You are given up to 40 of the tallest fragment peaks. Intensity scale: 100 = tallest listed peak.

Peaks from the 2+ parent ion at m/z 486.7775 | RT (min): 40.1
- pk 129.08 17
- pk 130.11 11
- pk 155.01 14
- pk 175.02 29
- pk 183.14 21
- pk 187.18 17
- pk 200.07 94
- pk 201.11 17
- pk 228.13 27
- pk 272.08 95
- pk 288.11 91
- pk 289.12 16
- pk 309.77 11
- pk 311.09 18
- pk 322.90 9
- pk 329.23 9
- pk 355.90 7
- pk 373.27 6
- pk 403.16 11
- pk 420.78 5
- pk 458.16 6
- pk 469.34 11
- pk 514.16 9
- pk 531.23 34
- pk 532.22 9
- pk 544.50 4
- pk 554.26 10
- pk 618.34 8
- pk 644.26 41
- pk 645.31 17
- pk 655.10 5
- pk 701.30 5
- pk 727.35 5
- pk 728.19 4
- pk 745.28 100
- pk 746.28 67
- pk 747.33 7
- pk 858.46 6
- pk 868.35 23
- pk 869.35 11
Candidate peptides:
  NLTIQDIR (prob. 0.99)
Modified residues: none; Calculated mass: 971.5400 Da; Error: +0.5 ppm; Matched intensity: 57%; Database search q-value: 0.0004; Precursor neutral mass: 971.540 Da
Assigned peaks:
ion	m/z
y(6)	745.28
a(2)	200.07
y(2)	288.11
y(5)	644.26
y(4)	531.23
y(1)	175.02
b(2)	228.13
b(3)-H2O	311.09
y(5) iso1	645.31
y(3)	403.16
y(5)++	322.90
y(4) iso1	532.22
y(4)-NH3	514.16
b(3)	329.23
y(6)++	373.27
y(7)	858.46
y(6)-H2O	727.35
y(7)-H2O++	420.78

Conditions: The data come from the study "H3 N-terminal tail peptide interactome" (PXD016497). The sample was obtained from Xenopus laevis. Recorded for this sample: material: egg extract; extract: biotinylated H3.3 N-terminal tail peptide pull-down, streptavidin beads. Enzyme: trypsin. How were the spectra acquired? On Orbitrap Fusion, using HCD. Fragment masses are of low resolution, good to about 0.5 m/z.